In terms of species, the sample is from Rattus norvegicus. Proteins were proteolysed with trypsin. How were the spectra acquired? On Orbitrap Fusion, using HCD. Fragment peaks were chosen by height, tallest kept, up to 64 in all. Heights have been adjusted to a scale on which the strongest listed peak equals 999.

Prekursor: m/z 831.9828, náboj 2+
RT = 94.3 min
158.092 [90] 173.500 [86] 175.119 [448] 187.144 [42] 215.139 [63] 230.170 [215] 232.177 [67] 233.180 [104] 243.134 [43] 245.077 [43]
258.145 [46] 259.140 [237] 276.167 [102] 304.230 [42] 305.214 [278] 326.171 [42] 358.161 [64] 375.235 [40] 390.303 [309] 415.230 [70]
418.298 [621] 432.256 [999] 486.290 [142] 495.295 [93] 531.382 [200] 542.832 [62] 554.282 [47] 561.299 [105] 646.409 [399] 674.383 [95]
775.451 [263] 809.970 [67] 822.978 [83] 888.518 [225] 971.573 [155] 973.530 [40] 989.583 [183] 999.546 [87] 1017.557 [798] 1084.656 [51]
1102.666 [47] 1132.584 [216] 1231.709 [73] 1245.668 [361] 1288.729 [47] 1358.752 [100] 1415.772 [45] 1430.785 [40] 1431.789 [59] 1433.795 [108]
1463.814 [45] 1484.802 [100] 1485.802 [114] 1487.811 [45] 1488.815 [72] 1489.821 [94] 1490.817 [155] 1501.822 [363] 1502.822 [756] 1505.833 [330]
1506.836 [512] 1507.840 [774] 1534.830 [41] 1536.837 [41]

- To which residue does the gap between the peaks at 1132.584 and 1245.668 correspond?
  A gap of 113.084 fits leucine or isoleucine (L/I), residue mass 113.084.

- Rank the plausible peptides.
  (+304.21)-LLDELTLEGVTR 99%

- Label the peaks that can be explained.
  175.119: y1, 276.167: y2, 375.235: y3, 432.256: y4, 561.299: y5, 674.383: y6, 888.518: y8, 1017.557: y9, 1132.584: y10, 1245.668: y11, 418.298: b1, 531.382: b2, 646.409: b3, 775.451: b4, 989.583: b6, 1102.666: b7, 1231.709: b8, 1288.729: b9, 158.092: y1-NH3, 259.140: y2-NH3, 415.230: y4-NH3, 999.546: y9-H2O, 971.573: b6-H2O, 1084.656: b7-H2O, 390.303: a1, 822.978: p-H2O 2+, 187.144: int(LT-CO), 215.139: int(LT), 243.134: int(EL), 245.077: int(DE), 258.145: int(GVT), 358.161: int(LDE), 305.214: cleaved tag

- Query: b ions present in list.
  b1, b2, b3, b4, b6, b7, b8 and b9.